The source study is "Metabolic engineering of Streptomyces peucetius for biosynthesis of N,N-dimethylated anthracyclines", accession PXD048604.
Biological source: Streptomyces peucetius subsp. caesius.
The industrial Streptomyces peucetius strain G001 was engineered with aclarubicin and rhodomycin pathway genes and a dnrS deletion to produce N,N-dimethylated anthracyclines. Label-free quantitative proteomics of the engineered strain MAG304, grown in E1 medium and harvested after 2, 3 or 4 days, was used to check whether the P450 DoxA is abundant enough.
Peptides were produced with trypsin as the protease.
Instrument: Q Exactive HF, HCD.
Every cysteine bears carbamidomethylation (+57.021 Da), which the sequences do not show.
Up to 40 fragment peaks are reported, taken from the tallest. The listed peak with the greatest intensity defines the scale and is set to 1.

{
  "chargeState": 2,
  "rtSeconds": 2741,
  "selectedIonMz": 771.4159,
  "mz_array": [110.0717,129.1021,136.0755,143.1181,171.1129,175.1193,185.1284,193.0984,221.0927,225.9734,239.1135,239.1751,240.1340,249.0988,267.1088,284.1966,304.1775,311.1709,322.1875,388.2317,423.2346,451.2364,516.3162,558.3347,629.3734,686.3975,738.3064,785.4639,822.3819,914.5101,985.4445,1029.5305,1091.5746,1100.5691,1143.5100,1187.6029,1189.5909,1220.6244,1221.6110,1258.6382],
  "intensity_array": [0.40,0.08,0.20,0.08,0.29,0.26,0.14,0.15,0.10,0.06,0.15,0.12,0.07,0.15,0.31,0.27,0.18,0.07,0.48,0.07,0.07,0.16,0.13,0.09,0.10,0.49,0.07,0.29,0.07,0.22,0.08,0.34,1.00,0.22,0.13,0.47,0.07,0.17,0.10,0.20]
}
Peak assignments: 175.12 [y1+ +R] | 388.23 [y4+ +AAA] | 558.33 [y6+ +AV] | 629.37 [y7+ +A] | 686.40 [y8+ +G] | 785.46 [y9+ +V] | 914.51 [y10+ +E] | 1029.53 [y11+ +D] | 1100.57 [y12+ +A] | 1187.60 [y13+ +S] | 1258.64 [y14+ +A] | 171.11 [b2+ +VA] | 284.20 [b3+ +L] | 143.12 [a2+] | 185.13 [int(AL)]
Candidate peptides:
  VALASADEVGAAVAAAR - probable, 90%
Chemical formula: C65H112N20O23
Precursor mass error: -2.4 ppm
Explained intensity: 44%
Bond coverage: 12 of 16